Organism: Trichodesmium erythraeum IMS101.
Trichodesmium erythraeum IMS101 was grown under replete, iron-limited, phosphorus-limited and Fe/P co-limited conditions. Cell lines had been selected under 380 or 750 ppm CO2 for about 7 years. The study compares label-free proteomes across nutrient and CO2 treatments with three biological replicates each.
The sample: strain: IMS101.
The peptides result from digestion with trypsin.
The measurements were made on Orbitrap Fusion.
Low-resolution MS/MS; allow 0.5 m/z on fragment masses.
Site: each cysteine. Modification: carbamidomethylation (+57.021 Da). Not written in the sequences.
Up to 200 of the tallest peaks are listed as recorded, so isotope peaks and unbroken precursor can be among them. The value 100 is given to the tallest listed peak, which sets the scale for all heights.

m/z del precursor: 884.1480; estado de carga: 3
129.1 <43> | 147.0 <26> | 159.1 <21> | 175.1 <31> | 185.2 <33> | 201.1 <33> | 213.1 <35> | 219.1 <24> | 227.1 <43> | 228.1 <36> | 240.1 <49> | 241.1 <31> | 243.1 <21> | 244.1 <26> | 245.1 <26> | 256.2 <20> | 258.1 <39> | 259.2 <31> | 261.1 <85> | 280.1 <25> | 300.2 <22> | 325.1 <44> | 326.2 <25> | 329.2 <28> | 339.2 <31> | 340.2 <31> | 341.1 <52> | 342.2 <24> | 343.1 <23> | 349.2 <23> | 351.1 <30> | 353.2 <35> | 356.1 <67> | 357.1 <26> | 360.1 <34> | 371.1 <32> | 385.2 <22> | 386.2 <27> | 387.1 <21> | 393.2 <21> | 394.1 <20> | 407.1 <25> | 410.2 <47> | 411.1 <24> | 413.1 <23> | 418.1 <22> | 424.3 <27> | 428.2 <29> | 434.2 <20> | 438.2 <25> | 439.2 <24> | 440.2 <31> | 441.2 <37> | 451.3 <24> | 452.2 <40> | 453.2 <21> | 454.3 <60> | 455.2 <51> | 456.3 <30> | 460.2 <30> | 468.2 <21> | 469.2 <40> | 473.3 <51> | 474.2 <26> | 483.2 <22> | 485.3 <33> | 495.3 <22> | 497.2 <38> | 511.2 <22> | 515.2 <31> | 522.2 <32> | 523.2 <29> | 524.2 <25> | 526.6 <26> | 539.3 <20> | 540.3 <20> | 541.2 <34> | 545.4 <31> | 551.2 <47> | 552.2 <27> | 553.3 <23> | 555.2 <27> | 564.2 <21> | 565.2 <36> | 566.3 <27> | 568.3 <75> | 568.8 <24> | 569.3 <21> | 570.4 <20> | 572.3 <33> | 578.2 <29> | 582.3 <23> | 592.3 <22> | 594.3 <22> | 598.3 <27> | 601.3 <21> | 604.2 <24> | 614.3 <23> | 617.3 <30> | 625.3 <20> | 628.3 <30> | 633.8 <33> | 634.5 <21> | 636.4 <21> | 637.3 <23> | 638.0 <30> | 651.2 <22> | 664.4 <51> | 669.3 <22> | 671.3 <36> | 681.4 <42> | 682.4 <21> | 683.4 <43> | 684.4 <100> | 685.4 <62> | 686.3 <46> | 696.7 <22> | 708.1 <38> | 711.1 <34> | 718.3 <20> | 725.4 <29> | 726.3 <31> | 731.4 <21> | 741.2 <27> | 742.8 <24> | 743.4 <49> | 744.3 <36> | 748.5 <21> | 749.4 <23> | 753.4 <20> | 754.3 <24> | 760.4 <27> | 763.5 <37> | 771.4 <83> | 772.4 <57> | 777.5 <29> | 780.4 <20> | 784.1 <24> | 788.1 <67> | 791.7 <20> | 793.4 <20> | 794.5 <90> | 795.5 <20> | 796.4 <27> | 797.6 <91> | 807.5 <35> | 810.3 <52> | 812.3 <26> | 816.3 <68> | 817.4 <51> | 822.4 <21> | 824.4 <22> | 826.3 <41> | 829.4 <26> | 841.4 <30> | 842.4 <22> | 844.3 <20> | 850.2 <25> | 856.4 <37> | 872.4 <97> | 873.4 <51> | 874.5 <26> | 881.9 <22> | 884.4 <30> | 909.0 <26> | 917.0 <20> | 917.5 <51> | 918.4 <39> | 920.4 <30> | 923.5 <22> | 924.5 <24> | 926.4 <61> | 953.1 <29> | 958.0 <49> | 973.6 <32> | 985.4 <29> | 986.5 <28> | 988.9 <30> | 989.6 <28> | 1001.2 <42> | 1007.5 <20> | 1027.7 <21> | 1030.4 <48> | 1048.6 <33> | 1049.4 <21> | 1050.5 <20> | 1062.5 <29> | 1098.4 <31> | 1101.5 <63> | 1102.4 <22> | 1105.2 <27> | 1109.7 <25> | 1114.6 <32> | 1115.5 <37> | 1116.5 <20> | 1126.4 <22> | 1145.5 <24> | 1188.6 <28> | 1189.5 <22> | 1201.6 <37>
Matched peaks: 684.4 = y6, 872.4 = y8, 794.5 = b7, 261.1 = y2, 771.4 = y7, 568.3 = b5, 341.1 = b3, 473.3 = y4, 873.4 = y8 iso1, 129.1 = y1-H2O, 681.4 = b6, 213.1 = b2, 360.1 = y3, 185.2 = a2, 1114.6 = y10, 1098.4 = y19 2+, 985.4 = y9 or y17 2+, 147.0 = y1, 244.1 = y2-NH3, 438.2 = b4-NH3, 923.5 = b8, 682.4 = b6 iso1, 243.1 = y2-H2O, 795.5 = b7 iso1, 753.4 = y7-H2O
Rank 1: LVQNLLIEVEQQEELTSPNLVNK (99%)
Elemental formula: C116H196N30O40
Backbone bonds with an ion: 15 of 22
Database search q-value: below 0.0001
Protein: Protein serine/threonine phosphatase (Tery_1950, Q113X1)
Protein positions: 315-337
Taxon: Trichodesmium erythraeum
Stretches of unproven order: L1-V2, V9-E13, E14-L15, P18-N19